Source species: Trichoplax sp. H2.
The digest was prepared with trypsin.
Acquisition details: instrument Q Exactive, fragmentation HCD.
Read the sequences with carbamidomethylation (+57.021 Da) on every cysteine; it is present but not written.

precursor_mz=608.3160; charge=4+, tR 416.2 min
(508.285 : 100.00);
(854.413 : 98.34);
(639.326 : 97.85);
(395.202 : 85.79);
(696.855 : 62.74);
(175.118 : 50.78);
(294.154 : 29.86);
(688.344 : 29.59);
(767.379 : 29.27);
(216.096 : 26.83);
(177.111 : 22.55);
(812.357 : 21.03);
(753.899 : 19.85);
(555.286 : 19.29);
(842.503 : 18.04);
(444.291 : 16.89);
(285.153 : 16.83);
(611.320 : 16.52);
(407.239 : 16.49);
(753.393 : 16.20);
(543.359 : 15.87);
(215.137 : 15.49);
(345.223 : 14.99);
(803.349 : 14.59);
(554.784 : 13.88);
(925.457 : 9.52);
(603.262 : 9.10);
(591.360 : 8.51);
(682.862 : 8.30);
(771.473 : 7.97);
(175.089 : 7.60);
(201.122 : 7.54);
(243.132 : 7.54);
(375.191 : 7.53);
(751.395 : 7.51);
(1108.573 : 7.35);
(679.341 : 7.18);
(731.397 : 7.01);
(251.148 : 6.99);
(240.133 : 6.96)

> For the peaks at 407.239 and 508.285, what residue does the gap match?
The residue matching the gap of 101.046 is threonine (T), residue mass 101.048.

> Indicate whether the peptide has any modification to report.
No reportable modification.

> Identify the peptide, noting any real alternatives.
GVHLTKDVEEIGNLASQMLGYR, 0.99

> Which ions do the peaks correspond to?
y1 +R	175.118
y3 +GY	395.202
y5 +ML	639.326
y6 +Q	767.379
y7 +S	854.413
y8 +A	925.457
b3 +GVH	294.154
b4 +L	407.239
b5 +T	508.285
b7 +KD	751.395
b10 +VEE	1108.573
b10^2+	554.784
b11^2+ +I	611.320
b13^2+ +GN	696.855
b14^2+ +L	753.393
b16^3+ +AS	555.286
b19^3+ +QML	679.341
b13-17^2+	688.344
int(LT)	215.137
int(SQ)	216.096
int(EI)	243.132
int(HL)	251.148
int(IGN)	285.153
b14^2+ iso1	753.899

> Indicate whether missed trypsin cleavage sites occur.
Missed sites: 1, after K6.